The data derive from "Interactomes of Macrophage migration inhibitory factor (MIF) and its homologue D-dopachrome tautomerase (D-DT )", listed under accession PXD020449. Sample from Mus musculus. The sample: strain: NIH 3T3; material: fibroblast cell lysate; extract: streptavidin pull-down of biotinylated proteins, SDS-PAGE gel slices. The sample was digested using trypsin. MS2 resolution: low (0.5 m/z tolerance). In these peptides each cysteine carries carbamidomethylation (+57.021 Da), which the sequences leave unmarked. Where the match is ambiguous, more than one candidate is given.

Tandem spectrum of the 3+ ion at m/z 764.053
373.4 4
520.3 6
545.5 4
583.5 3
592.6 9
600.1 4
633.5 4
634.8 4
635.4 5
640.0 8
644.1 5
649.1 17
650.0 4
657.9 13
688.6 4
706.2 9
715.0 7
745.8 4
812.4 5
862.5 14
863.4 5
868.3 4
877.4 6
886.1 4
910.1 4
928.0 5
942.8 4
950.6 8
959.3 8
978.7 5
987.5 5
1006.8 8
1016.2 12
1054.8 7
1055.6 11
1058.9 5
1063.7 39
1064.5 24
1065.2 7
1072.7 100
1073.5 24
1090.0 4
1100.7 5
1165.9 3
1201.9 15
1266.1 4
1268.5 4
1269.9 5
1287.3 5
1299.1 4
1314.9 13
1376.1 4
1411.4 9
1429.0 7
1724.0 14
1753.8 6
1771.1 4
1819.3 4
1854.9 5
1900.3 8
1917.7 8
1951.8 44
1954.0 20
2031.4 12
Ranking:
1. VLGSAADTM(+15.99)EPEPAVTSVTSALK | tentative
Fragment assignments: {"649.1": "b13-H2O^2", "657.9": "b13^2", "688.6": "y7-NH3", "706.2": "y14-H2O^2", "715.0": "y14^2", "862.5": "b9", "863.4": "b9+i", "1016.2": "b21^2", "1063.7": "b22-H2O^2", "1072.7": "b22^2", "1314.9": "b13", "1429.0": "y14", "2031.4": "b21"}